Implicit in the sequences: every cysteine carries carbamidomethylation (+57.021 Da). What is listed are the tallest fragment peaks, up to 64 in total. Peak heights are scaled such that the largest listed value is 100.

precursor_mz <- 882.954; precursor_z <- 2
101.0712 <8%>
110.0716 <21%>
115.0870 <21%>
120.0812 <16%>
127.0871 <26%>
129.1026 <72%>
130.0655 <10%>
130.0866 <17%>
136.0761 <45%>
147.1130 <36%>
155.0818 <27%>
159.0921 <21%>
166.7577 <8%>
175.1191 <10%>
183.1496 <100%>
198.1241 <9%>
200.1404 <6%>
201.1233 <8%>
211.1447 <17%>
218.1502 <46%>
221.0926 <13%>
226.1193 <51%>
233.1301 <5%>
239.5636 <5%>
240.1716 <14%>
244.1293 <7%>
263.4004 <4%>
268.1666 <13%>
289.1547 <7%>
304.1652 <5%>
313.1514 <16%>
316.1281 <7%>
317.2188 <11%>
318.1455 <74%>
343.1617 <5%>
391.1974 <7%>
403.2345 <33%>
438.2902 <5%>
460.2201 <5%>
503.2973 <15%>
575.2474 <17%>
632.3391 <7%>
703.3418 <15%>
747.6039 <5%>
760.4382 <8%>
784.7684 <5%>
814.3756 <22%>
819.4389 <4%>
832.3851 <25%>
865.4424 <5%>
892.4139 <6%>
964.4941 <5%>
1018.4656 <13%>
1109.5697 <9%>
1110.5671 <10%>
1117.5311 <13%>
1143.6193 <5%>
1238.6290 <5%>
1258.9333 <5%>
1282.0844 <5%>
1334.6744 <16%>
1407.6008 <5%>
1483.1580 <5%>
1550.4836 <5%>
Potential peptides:
- YGPLPQSFDKEWVAK 0.99
Modified residues: none; Chemical formula: C84H121N19O23; Calculated mass: 1763.8883 Da; Explained intensity: 49%; Organism: Homo sapiens
Explained peaks: b3 = 318.15; y1-H2O = 129.10; y2 = 218.15; Y immonium = 136.08; y1 = 147.11; W immonium = 159.09; int. PQSFD = 575.25; y1-NH3 = 130.09; int. PQS = 313.15; y11 = 1334.67; F immonium = 120.08; int. PQSFDK = 703.34; y4 = 503.30; int. GPL = 268.17; b2 = 221.09; y3 = 317.22; y9+i = 1110.57; y9 = 1109.57; Q immonium = 101.07; y6 = 760.44; y2-NH3 = 201.12; y5 = 632.34; int. FDK = 391.20; y2-H2O = 200.14; int. PQSF = 460.22

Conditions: organism=Homo sapiens. Conditions of this sample: clinical group: histologically normal; time: adult; material: B cells; extract: basic reversed-phase peptide fractionation; method: basic reversed-phase fractionation, LTQ Orbitrap Velos; fraction: 22. Fragmentation was carried out by HCD.